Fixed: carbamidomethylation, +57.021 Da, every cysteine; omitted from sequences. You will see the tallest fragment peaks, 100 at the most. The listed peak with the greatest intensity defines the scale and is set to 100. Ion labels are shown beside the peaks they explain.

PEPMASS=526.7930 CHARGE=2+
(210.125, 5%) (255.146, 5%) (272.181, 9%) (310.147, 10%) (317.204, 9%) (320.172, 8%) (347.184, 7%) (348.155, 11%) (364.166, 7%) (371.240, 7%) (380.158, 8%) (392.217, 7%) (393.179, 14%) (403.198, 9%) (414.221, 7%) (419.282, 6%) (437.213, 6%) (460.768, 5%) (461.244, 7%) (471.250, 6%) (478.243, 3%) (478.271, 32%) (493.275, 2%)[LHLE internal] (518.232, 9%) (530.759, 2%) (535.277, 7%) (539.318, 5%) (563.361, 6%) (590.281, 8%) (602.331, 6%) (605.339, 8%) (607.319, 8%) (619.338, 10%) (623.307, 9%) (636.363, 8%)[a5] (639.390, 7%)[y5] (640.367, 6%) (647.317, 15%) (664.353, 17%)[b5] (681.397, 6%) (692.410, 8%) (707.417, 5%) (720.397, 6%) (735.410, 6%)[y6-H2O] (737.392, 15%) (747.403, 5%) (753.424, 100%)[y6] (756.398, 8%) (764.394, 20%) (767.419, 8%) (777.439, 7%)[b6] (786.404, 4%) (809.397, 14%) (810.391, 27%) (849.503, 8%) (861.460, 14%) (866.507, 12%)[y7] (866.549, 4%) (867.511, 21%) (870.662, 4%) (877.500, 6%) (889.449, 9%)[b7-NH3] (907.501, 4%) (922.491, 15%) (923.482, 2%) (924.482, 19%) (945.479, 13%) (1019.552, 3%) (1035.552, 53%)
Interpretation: WINLHLEK
Confidence in the match: very high
Molecular formula: C50H77N13O12
Intensity explained: 22%
Bond coverage: 5 of 7
Species: Mus musculus

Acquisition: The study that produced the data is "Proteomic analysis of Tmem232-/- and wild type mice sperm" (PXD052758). Derived from Mus musculus. Sample details: material: sperm from caudal epididymis; time: 8 weeks old; multiplexed genotypes: Tmem232 knockout and wild type. The protease used was trypsin. Source instrument: timsTOF Pro. Fragment m/z values are singly charged equivalents where a charge could be assigned, and as recorded otherwise.